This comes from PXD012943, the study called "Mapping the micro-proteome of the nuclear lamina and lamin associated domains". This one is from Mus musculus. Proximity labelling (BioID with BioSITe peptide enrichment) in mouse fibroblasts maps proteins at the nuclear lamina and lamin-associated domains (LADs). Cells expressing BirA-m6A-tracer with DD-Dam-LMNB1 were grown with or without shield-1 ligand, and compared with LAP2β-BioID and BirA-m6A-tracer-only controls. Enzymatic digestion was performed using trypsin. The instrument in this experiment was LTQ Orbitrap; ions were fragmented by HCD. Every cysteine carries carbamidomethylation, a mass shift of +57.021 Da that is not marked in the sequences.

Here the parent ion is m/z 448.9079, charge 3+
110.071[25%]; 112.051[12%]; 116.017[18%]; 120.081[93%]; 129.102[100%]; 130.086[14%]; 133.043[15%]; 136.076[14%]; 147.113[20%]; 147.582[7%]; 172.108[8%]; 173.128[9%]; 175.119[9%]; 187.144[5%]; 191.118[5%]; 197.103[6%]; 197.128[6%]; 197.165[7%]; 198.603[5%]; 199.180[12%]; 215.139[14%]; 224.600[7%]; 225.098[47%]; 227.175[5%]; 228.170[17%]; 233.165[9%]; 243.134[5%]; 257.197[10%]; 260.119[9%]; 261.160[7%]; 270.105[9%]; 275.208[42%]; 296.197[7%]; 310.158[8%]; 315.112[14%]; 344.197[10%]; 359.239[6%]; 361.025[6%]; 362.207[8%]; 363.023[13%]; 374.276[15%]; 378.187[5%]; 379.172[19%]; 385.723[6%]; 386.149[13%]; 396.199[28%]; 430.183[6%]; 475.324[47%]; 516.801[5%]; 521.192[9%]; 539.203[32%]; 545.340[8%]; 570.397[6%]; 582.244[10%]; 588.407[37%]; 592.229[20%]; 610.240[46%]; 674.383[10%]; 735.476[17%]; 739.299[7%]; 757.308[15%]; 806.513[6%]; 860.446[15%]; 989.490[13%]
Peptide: HSPGCAFLTVKK (confident)
Monoisotopic mass: 1343.7020 Da
Share of listed intensity explained: 75%
Cleavages seen: 9 of 11
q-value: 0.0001
Species: Mus musculus
Neutral mass: 1343.702 Da
Stretches of unproven order: H1-S2, P3-G4
Fragment assignments: 110.071 (imm H) | 120.081 (imm F) | 129.102 (y1-H2O) | 130.086 (y1-NH3) | 133.043 (imm C(cam)) | 147.113 (y1) | 187.144 (LT-CO internal) | 197.103 (a2) | 197.128 (LT-H2O internal) | 215.139 (LT internal) | 225.098 (b2) | 228.170 (VK internal) | 233.165 (FL-CO internal) | 257.197 (y2-H2O) | 261.160 (FL internal) | 270.105 (b5++) | 275.208 (y2) | 315.112 (PGC internal) | 344.197 (FLT-H2O internal) | 359.239 (y6-H2O++) | 362.207 (FLT internal) | 374.276 (y3) | 379.172 (b4) | 386.149 (PGCA internal) | 475.324 (y4) | 521.192 (b5-H2O) | 539.203 (b5) | 570.397 (y5-H2O) | 582.244 (a6) | 588.407 (y5) | 592.229 (b6-H2O) | 610.240 (b6) | 735.476 (y6) | 739.299 (b7-H2O) | 757.308 (b7) | 806.513 (y7)
Probable co-eluting peptide: KLLEGEEERLK [z=3] - 545.340 (y4) | 674.383 (y5) | 860.446 (y7) | 989.490 (y8)